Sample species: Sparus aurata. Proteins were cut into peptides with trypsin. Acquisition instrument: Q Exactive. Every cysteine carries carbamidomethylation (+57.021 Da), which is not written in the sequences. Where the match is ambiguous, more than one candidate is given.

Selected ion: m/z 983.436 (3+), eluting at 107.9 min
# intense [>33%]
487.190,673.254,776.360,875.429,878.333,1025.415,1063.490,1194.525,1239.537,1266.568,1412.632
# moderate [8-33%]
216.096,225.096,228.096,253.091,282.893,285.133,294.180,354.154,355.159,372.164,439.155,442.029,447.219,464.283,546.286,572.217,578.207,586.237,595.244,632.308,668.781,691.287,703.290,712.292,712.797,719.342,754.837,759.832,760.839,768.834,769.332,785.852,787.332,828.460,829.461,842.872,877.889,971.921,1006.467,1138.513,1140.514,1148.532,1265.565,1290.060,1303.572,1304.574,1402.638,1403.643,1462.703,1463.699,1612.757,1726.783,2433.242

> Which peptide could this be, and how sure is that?
- FSHDADPEVSHNSIFAMGMVGSGTNNAR (prob. 0.99)

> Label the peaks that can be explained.
int. TN 216.096, int. SH 225.096, int. HD 253.091, b3-H2O+ 354.154, b3+ 372.164, int. HDAD 439.155, b4+ 487.190, y6+ 632.308, b12++ 668.781, b6+ 673.254, b13-H2O++ 703.290, b13++ 712.292, b13++ isotope 712.797, y7+ 719.342, b14-H2O++ 759.832, b14++ 768.834, b14++ isotope 769.332, y8+ 776.360, y9+ 875.429, b16++ 877.889, b18++ 971.921, y10+ 1006.467, y11+ 1063.490, y22++ 1138.513, y12+ 1194.525, y13+ 1265.565, y13+ isotope 1266.568, y14+ 1412.632, y16+ 1612.757, y17+ 1726.783